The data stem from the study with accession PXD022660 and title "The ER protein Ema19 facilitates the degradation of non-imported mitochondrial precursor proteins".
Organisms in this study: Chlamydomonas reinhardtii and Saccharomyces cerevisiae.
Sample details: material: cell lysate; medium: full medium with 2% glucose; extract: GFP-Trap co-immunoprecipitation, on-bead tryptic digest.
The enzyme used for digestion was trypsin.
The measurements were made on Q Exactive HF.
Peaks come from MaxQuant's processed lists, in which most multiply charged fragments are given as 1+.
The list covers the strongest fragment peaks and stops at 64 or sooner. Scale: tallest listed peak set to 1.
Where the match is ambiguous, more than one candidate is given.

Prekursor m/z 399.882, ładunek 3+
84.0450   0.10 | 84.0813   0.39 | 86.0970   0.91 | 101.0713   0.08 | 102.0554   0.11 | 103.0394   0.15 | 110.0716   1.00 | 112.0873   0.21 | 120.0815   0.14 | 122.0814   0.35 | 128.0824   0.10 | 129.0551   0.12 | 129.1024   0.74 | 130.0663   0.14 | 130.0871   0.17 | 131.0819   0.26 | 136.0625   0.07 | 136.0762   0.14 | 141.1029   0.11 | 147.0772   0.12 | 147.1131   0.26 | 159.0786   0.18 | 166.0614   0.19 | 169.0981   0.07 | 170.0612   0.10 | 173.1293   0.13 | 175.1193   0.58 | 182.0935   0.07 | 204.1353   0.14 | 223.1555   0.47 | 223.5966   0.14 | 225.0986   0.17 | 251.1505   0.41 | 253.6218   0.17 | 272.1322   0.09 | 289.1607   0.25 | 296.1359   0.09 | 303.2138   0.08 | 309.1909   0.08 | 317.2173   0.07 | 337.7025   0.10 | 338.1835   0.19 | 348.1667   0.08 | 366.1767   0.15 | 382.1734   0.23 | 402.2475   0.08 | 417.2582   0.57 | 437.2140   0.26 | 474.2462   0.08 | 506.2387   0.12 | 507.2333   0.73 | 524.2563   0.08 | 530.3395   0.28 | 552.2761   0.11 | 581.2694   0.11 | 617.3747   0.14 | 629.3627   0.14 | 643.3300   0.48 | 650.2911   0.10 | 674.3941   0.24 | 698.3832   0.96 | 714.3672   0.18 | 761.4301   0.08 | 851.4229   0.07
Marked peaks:
m/z 84.08: immonium K-NH3
m/z 86.10: immonium L/I
m/z 110.07: immonium H
m/z 112.09: immonium R-NH3
m/z 129.10: y1-H2O
m/z 130.09: y1-NH3
m/z 131.08: int AS-CO
m/z 147.11: y1
m/z 159.08: int AS
m/z 223.16: a2
m/z 251.15: b2
m/z 253.62: b5-H2O++
m/z 303.21: y2
m/z 309.19: y5++
m/z 337.70: y6++
m/z 338.18: a3
m/z 348.17: b3-H2O
m/z 366.18: b3
m/z 417.26: y3
m/z 437.21: b4
m/z 474.25: y9++
m/z 506.24: b5-H2O
m/z 524.26: b5
m/z 530.34: y4
m/z 581.27: b6
m/z 617.37: y5
m/z 650.29: b7-H2O
m/z 674.39: y6
m/z 761.43: y7
What it could be:
#1 HIDASGSINRK: almost certain, 99%
PTMs: none
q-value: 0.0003
Measured neutral mass: 1196.624 Da